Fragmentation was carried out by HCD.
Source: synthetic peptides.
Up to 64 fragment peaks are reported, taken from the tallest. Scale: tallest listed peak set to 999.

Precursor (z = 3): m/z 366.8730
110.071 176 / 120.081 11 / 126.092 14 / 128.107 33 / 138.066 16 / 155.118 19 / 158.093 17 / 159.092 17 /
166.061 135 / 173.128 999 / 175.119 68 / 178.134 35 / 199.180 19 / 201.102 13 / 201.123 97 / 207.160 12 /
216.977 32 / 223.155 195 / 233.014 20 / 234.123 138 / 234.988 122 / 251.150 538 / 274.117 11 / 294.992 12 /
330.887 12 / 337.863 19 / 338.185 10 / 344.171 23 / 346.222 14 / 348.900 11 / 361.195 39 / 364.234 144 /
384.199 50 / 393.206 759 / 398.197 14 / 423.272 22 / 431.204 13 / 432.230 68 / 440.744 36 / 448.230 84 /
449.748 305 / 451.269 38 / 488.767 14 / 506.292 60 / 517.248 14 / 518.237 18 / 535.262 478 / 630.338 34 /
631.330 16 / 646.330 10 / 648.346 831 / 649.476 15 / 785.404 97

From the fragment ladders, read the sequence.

The precursor is at m/z 366.8730, its charge is 3+, and its neutral mass is 1097.597 Da.

y-ion ladder, read starting at the C-terminus, from H2O plus a proton (19.018):
y1 175.119: +156.101 = R
y2 361.195: +186.076 = W
y3 448.230: +87.035 = S
y4 535.262: +87.032 = S
y5 648.346: +113.084 = L/I
y6 785.404: +137.058 = H
MH+ exceeds the last y ion by 313.20, corresponding to an unresolved gap

With a proton (1.007) as the starting point, the b ladder from the N-terminus reads:
b2 201.123: +200.116 = a gap consistent with L/I + S, or T + V
b4 451.269: +250.146 = a gap consistent with H + L/I

Joining the ladders at b 201.123 and y 785.404: 113.08 = L/I

So far the sequence reads (200.116 Da)LHLSSWR, with masses in place of the unread parts. Any L could be I.

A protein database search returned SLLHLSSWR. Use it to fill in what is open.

200.116 = SL (calculated 200.116)
The peptide's calculated mass is 1097.598 Da.

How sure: 99%
Peak assignments:
y1	175.119
y2	361.195
y3	448.230
y4	535.262
y5	648.346
y6	785.404
y6++	393.206
y7++	449.748
y8++	506.292
y8+++	337.863
b2	201.123
b4	451.269
y1-NH3	158.093
y2-NH3	344.171
y3-NH3	431.204
y4-H2O	517.248
y4-NH3	518.237
y5-H2O	630.338
y6-H2O++	384.199
y7-H2O++	440.744
a2	173.128
a4	423.272
internal-LH-CO	223.155
internal-LH	251.150
internal-SW	274.117
internal-LLH	364.234
imm. H	110.071
imm. W	159.092